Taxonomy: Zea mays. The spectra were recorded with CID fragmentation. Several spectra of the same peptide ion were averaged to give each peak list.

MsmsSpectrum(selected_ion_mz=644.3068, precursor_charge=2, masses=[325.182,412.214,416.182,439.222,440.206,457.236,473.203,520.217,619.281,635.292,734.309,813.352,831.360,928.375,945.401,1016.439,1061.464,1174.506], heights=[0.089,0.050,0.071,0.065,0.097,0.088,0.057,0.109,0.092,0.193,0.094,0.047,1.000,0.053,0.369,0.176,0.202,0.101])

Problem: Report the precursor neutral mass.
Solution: From (m/z − 1.00728) × 2 we get 1286.599 Da.

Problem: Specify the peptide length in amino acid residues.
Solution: 12 residues.

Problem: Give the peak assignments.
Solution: y4 520.22 | y5 +V 619.28 | y6 +D 734.31 | y7 +P 831.36 | y7^2+ 416.18 | y8 +N 945.40 | y8^2+ 473.20 | y9 +A 1016.44 | y11 +GT 1174.51 | b5 457.24 | y7-18 813.35 | y8-17 928.38 | b4-18 325.18 | b5-18 439.22 | b5-17 440.21 | parent-18^2+ 635.29

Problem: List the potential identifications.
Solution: LGTANPDVEDEK, 0.99

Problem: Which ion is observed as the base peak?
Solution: Peak m/z 831.360 -> y7: the last 7 residues (PDVEDEK), charge 1+.

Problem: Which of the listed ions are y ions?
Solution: y4, y5, y6, y7, y8, y9 and y11.

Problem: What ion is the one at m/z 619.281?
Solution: At m/z 619.281: y5, corresponding to the last 5 residues (VEDEK), charge 1+.

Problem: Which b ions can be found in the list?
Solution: b5.